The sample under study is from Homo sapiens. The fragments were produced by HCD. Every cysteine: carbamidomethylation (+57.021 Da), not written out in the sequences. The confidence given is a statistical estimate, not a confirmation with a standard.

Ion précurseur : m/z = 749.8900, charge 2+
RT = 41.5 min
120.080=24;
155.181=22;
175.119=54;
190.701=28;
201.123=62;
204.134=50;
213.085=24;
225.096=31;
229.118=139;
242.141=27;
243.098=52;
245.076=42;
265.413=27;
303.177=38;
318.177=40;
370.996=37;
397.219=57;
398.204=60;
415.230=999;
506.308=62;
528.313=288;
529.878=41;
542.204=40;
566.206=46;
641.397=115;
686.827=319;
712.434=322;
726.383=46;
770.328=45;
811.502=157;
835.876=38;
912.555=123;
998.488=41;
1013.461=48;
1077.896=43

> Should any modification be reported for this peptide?
No, none.

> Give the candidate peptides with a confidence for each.
IDEDNTVALLPNGK, probability 0.99

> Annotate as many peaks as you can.
y2 (204.134); y3 (318.177); y4 (415.230); y5 (528.313); y6 (641.397); y7 (712.434); y8 (811.502); y9 (912.555); b2 (229.118); y4-H2O (397.219); y4-NH3 (398.204); a2 (201.123); internal DE (245.076)

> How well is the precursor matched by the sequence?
-1.4 ppm, based on a calculated m/z of 749.8910.

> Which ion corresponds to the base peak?
The peak at m/z 415.230 is the ion y4, which here means the last 4 residues (PNGK), charge 1+.